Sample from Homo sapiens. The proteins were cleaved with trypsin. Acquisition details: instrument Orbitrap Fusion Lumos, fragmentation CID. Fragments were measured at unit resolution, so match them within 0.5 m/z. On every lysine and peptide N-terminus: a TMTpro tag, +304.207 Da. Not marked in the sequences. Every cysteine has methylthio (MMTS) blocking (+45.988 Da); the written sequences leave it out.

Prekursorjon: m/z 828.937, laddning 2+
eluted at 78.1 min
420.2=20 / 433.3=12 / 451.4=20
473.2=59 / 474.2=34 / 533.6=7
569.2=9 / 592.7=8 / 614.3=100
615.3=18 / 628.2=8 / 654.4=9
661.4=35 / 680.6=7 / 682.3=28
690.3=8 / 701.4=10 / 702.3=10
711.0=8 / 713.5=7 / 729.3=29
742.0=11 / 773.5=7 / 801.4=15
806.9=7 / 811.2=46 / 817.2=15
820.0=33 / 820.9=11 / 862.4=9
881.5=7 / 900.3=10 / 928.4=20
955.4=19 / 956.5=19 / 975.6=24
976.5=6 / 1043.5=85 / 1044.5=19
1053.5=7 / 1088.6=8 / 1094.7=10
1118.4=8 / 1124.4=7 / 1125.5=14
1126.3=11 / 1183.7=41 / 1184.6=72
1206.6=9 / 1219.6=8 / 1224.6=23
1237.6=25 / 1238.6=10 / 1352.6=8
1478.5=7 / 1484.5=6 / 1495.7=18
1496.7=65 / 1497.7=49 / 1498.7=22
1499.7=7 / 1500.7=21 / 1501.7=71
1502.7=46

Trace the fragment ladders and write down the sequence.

Precursor neutral mass is 1655.859 Da (m/z 828.937, charge state 2+).

y series (read from the C-terminus; start 19.018, water plus a proton):
y1 451.4: +432.4 = K(+304.21)
y2 614.3: +162.9 = Y
y3 729.3: +115.0 = D
y5 975.6: +246.3 = a mass that would fit C(+45.99) + P, or D + M, or F + V, or M(+15.99) + V
y6 1088.6: +113.0 = L/I
y7 1237.6: +149.0 = C(+45.99)
MH+ minus the last y ion: 419.3 = D with the terminal +304.21

The b ladder begins at 1.007 (a proton) and is read from the N-terminus:
b1 420.2: +419.2 = D with the terminal +304.21
b2 569.2: +149.0 = C(+45.99)
b3 682.3: +113.1 = L/I
b5 928.4: +246.1 = a mass that would fit C(+45.99) + P, or D + M, or F + V, or M(+15.99) + V
b6 1043.5: +115.1 = D
b7 1206.6: +163.1 = Y
From the last b ion up to MH+ less water: 432.3 = K(+304.21)

Result: DCL[gap 246.1]DYK, incomplete where a mass is shown. Mass does not tell L from I, so L stands for either.

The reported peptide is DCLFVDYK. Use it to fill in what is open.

246.1: FV, 246.137 by calculation
Total: 1655.855 Da calculated, 1655.859 Da from the precursor.

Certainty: very strong
Annotation:
  420.2 b1
  433.3 y1-H2O
  451.4 y1
  569.2 b2
  614.3 y2
  615.3 y2 isotope
  654.4 a3
  682.3 b3
  729.3 y3
  820.0 prec-H2O++
  928.4 b5
  975.6 y5
  976.5 y5 isotope
  1043.5 b6
  1044.5 b6 isotope
  1088.6 y6
  1206.6 b7
  1219.6 y7-H2O
  1237.6 y7
  1238.6 y7 isotope